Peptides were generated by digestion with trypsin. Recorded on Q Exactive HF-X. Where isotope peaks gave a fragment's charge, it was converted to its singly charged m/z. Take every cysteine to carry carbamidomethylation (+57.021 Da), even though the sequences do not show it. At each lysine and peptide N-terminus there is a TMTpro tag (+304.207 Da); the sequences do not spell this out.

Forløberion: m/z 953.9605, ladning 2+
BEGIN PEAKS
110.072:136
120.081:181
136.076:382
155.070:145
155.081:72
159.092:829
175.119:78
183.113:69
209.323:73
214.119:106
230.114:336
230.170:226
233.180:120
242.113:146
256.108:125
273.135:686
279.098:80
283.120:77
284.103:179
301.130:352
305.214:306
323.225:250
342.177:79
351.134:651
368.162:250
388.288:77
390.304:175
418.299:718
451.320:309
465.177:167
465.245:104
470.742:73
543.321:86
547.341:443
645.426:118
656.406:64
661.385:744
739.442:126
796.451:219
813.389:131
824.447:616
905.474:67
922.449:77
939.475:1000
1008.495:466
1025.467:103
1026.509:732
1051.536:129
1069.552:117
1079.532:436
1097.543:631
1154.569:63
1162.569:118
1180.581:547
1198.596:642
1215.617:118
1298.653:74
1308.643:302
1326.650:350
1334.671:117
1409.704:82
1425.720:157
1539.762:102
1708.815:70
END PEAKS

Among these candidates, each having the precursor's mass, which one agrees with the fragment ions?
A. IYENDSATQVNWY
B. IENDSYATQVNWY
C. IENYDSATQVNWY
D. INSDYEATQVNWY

Answer: C (IENYDSATQVNWY).

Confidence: 0.99
Fragment matches: y2 +WY (368.16), b1 +I (418.30), b2 +E (547.34), b3 +N (661.39), b4 +Y (824.45), b5 +D (939.48), b6 +S (1026.51), b7 +A (1097.54), b8 +T (1198.60), b9 +Q (1326.65), b10 +V (1425.72), b11 +N (1539.76), y3-NH3 (465.18), b5-NH3 (922.45), b6-H2O (1008.50), b7-H2O (1079.53), b8-H2O (1180.58), b9-H2O (1308.64), b12-NH3 (1708.82), a1 (390.30), a4 (796.45), a7 (1069.55), a9 (1298.65), int(VN) (214.12), int(TQ) (230.11), int(NW-CO) (273.14), int(YD) (279.10), int(NW) (301.13), int(QVN) (342.18), immonium Y (136.08), immonium W (159.09), whole tag (305.21)